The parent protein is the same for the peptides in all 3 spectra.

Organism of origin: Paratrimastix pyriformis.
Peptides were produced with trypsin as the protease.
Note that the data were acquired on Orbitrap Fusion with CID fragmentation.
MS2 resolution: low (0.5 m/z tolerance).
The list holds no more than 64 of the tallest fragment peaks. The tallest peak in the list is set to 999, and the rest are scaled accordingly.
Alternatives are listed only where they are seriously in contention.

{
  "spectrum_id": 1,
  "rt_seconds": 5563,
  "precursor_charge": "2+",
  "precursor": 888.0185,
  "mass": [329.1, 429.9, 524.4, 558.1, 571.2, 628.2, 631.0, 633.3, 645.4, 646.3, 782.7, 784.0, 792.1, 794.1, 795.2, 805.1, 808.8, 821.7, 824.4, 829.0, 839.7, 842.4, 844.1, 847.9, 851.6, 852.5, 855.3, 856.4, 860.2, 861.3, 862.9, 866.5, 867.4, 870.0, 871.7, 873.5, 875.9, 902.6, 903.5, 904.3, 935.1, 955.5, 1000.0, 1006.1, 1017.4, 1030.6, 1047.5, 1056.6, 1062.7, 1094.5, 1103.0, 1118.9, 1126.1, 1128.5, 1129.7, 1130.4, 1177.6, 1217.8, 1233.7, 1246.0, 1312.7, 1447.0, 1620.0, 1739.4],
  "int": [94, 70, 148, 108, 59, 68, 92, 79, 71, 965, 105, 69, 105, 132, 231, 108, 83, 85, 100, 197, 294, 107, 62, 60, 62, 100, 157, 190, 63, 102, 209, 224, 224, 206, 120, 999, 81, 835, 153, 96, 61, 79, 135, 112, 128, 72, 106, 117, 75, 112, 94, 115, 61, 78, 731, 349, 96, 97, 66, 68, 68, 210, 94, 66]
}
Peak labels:
- y4, 633.3
- y7, 902.6
- y8, 1017.4
- y9, 1118.9
- y10, 1217.8
- y12, 1447.0
- b1, 329.1
- b3, 558.1
- b6, 873.5
- b11, 1312.7
- b6-NH3, 856.4
- y7 isotope, 903.5
Shortlist:
1. [+229.1629]-VTQVTDPATGLSK[+229.1629] 99%

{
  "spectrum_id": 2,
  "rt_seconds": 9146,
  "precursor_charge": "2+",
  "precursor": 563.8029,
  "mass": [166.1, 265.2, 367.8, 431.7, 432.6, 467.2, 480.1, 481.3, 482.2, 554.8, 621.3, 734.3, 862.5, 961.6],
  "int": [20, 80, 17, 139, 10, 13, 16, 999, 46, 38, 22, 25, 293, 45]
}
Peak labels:
- y1, 166.1
- y2, 265.2
- b4, 734.3
- b5, 862.5
- b6, 961.6
- precursor-H2O++, 554.8
Shortlist:
1. [+229.1629]-EFDLQVF 99%

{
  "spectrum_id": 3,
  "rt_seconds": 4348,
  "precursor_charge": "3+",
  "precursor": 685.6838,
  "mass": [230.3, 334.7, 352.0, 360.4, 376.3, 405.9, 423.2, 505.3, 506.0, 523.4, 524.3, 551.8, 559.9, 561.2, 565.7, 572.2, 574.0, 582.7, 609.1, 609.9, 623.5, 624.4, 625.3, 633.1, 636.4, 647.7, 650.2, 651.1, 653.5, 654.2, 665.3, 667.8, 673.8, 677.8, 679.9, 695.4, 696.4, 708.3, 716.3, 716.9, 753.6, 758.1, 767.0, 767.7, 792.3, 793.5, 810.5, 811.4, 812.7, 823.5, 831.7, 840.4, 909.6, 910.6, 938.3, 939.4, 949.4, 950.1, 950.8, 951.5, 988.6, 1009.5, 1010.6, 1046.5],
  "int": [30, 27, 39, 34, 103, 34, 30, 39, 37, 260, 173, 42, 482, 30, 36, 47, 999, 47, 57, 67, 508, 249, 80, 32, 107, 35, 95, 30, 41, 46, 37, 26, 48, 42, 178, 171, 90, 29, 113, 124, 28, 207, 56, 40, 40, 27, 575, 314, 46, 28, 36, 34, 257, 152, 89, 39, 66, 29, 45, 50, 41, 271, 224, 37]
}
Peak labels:
- y1, 376.3
- y2, 523.4
- y3, 624.4
- y4, 695.4
- y5, 810.5
- y6, 909.6
- y7, 1046.5
- b5, 938.3
- b6, 1009.5
- b7++, 574.0
- b10++, 716.3
- b11++, 767.0
- b12++, 840.4
- b11-H2O++, 758.1
- y9++ or b8++, 623.5
- precursor-H2O+++, 679.9
- y3 isotope, 625.3
- y4 isotope, 696.4
- y5 isotope, 811.4
- y6 isotope, 910.6
- b5 isotope, 939.4
Shortlist:
1. [+229.1629]-YQEC[+57.0215]QAHVDATFK[+229.1629] 99%

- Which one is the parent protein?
  Alpha-1,4 glucan phosphorylase (PAPYR_3115, A0ABQ8UUU0).

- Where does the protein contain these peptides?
  VTQVTDPATGLSK (260-272), EFDLQVF (311-317), YQECQAHVDATFK (819-831).

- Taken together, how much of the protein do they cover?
  The peptides include 33 of the 891 residues of the protein (4%).